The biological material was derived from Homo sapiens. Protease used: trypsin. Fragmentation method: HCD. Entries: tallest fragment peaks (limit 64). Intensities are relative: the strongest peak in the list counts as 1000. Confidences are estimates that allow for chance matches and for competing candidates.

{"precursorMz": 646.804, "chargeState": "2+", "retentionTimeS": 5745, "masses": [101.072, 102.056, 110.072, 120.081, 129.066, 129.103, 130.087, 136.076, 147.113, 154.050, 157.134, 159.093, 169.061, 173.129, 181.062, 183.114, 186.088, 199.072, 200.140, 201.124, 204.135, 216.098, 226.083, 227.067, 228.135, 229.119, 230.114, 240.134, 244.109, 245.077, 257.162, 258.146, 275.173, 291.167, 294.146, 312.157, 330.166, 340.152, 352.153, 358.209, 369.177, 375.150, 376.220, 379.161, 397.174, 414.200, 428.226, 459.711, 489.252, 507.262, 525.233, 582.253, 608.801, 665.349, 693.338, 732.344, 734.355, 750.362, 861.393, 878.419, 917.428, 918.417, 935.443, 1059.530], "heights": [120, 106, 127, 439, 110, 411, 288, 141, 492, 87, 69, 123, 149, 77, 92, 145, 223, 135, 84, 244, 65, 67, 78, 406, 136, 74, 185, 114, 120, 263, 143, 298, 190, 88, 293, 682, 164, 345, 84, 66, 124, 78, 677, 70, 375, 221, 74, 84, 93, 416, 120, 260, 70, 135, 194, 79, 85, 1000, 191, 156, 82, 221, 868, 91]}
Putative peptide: EN(deam)LGQGWMTQK
Probability: 99%
Not ruled out: nothing close
Modified residues: deamidation on N2 | Elemental formula: C55H85N15O19S | Calculated monoisotopic mass: 1291.5867 Da | Bonds covered: 9 of 10 | Protein match: Epoxide hydrolase 1 (EPHX1, P07099) | Protein positions: 376-386 | Taxon: Homo sapiens | Observed mass: 1291.593 Da
Marked peaks:
101.072,immonium Q
102.056,a1+
129.103,y1-H2O+
130.087,y1-NH3+
147.113,y1+
159.093,immonium W
186.088,int GQ
201.124,int N(deam)L-CO
227.067,b2-H2O+
229.119,int N(deam)L
230.114,int TQ
244.109,int GW
245.077,b2+
257.162,y2-H2O+
258.146,y2-NH3+
275.173,y2+
330.166,a3+
340.152,b3-H2O+
358.209,y3-H2O+
375.150,int GWM
376.220,y3+
397.174,b4-H2O+
414.200,int N(deam)LGQ
459.711,y8-NH3++
489.252,y4-H2O+
507.262,y4+
525.233,b5-H2O+
582.253,b6-H2O+
693.338,y5+
732.344,y6-H2O+
750.362,y6+
861.393,y7-NH3+
878.419,y7+
917.428,y8-H2O+
918.417,y8-NH3+
935.443,y8+